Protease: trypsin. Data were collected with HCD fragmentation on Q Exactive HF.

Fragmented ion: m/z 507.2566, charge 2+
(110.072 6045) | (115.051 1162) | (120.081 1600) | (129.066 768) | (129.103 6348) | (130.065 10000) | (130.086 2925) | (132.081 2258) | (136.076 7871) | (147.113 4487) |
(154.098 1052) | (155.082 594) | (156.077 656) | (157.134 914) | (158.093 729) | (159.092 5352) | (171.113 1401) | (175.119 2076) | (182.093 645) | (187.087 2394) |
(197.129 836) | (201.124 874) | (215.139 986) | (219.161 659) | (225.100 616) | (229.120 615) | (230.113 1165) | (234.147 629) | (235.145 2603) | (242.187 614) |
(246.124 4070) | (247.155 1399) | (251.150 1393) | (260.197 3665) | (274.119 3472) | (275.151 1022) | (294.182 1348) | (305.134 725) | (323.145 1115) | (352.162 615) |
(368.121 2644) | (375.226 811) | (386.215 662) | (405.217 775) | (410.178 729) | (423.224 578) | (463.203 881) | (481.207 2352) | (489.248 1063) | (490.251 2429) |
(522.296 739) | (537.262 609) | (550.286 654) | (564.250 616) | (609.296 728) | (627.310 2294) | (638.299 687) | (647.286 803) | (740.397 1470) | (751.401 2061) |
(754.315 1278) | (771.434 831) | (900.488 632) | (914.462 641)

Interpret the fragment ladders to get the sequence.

Taking the precursor at m/z 507.2566 with its charge of 2+, we get a neutral mass of 1012.499 Da.

y series read C-terminus first; origin at water plus a proton (19.018):
y1 147.113: +128.095 = K
y2 260.197: +113.084 = L/I
y3 375.226: +115.029 = D
y4 490.251: +115.025 = a gap consistent with D
y5 627.310: +137.059 = H
y6 740.397: +113.087 = L/I
Final y -> MH+: 273.11 = tentatively S + W, order unknown

The b ladder begins at 1.007 (a proton) and is read from the N-terminus:
b2 274.119: +273.112 = tentatively S + W, order unknown
b 754.315: +480.196 = a gap (residues unknown)
Subtract the last b ion from the whole peptide (MH+, less water): 241.18 = tentatively K + L/I, order unknown

The steps fix [273.112 Da]LH[115.025 Da]DLK, where a mass stands for residues that they leave open. Read L as L or I.

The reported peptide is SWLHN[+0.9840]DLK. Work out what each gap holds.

Gap 273.112 -> SW (273.111)
Gap 115.025 -> N[+0.9840] (115.027)
Peptide mass: 1012.498 Da (calculated).

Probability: 0.99
What each peak is: 110.072 (H immonium), 129.103 (y1-H2O), 130.086 (y1-NH3), 147.113 (y1), 159.092 (W immonium), 242.187 (y2-H2O), 246.124 (a2), 260.197 (y2), 274.119 (b2), 368.121 (int. HN[+0.9840]D), 375.226 (y3), 481.207 (int. LHN[+0.9840]D), 490.251 (y4), 609.296 (y5-H2O), 627.310 (y5), 740.397 (y6), 754.315 (b6)